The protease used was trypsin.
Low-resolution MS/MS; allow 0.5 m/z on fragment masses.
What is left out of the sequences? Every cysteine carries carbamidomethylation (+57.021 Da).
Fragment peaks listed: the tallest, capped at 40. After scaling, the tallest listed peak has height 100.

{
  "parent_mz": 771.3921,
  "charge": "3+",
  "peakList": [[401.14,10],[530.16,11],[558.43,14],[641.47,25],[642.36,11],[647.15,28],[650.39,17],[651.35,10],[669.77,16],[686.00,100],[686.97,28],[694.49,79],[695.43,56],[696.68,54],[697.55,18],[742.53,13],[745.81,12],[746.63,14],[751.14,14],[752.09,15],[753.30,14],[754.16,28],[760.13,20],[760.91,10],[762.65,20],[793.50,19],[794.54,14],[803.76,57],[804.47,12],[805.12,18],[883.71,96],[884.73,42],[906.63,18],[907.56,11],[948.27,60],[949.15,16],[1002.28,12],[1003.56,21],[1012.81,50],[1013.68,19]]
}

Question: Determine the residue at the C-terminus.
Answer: K, that is, lysine.

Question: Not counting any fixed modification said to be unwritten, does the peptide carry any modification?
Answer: No modification to report.

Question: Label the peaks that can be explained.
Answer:
* 401.14 = b3-NH3
* 530.16 = b4-NH3 or y16-H2O³⁺
* 647.15 = y13²⁺
* 694.49 = y7
* 696.68 = y14²⁺
* 793.50 = y8
* 803.76 = y16²⁺
* 883.71 = y17²⁺
* 906.63 = y9
* 907.56 = y9 isotope
* 948.27 = y18²⁺
* 1012.81 = y19²⁺

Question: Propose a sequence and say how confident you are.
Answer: QCEECDVVITTALVPGKPAPK, probability 99%

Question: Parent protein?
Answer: NAD(P) transhydrogenase, mitochondrial (CGI_10012611, K1QU53), residues 500 to 520.